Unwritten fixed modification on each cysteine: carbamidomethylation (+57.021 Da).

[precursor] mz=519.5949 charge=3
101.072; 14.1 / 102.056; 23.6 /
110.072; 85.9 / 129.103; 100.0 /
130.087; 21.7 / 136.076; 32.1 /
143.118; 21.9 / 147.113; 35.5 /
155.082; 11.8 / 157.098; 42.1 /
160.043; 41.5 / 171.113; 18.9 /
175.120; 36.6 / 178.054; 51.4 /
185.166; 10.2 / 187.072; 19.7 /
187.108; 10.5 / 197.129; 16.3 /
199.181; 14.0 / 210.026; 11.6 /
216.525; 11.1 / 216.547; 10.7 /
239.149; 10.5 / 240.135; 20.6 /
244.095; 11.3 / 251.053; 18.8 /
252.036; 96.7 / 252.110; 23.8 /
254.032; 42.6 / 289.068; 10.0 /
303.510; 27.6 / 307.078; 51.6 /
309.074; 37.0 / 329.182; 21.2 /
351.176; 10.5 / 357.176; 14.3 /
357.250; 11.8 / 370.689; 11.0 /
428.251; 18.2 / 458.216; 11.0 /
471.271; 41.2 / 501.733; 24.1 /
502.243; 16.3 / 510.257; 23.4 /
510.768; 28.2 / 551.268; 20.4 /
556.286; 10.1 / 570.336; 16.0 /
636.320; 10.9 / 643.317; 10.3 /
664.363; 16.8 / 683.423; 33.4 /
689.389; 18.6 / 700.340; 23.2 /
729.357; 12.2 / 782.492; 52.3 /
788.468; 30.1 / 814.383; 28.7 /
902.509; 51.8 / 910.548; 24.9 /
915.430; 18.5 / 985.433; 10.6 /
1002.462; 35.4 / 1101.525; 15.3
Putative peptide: VGEGIVSTNGSANSHK - 99%
Chemical formula: C63H105N21O25; Monoisotopic mass: 1555.7590 Da; Mass error: +2.5 ppm; Intensity explained: 34%; Bond coverage: 11 of 15; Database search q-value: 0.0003; Precursor neutral mass: 1555.763 Da
Explained peaks:
102.056  imm E
110.072  imm H
129.103  a2
130.087  y1-NH3
147.113  y1
157.098  b2
244.095  int. GEG
357.176  int. GEGI
458.216  y9²⁺
501.733  y10²⁺
551.268  y11²⁺
556.286  y5
636.320  y13²⁺
643.317  y6
700.340  y7
729.357  y15²⁺
814.383  y8
915.430  y9
985.433  y10-NH3
1002.462  y10
1101.525  y11

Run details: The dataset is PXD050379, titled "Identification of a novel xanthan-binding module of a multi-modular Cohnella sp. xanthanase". The sample was obtained from Cohnella sp. The sample: strain: 56 VKM B-36720; genome: JAZDQE000000000; material: culture supernatant (secretome); extract: in-gel tryptic digest. Digestion of the proteins employed trypsin. Mass spectrometer: Q Exactive HF. Fragmentation method: HCD.